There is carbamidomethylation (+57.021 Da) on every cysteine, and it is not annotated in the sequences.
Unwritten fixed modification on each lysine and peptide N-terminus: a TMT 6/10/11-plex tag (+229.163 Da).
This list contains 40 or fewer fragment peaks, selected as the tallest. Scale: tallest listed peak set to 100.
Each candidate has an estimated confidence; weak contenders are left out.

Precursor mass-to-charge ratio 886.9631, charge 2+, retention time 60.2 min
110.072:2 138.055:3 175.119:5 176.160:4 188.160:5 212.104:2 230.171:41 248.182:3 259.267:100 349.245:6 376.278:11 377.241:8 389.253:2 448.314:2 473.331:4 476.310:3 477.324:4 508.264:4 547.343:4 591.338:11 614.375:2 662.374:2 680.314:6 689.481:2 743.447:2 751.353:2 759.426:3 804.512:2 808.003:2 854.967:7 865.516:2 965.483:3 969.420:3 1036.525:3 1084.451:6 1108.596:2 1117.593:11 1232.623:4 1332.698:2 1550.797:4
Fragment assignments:
y1: 376.278
y2: 477.324
y4: 689.481
y5: 804.512
b2: 508.264
b4: 680.314
b5: 751.353
b6: 969.420
b7: 1084.451
tag ion: 230.171
Candidate: YDGDAW(diox)DIVTK - 40%

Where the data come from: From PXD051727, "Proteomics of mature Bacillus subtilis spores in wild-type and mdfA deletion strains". This sample is of Bacillus subtilis PY79 origin. Sample details: strain: PY79; material: mature spores; extract: high pH reversed-phase peptide fraction; fraction: 3. The protease used was trypsin. Instrument | Orbitrap Fusion.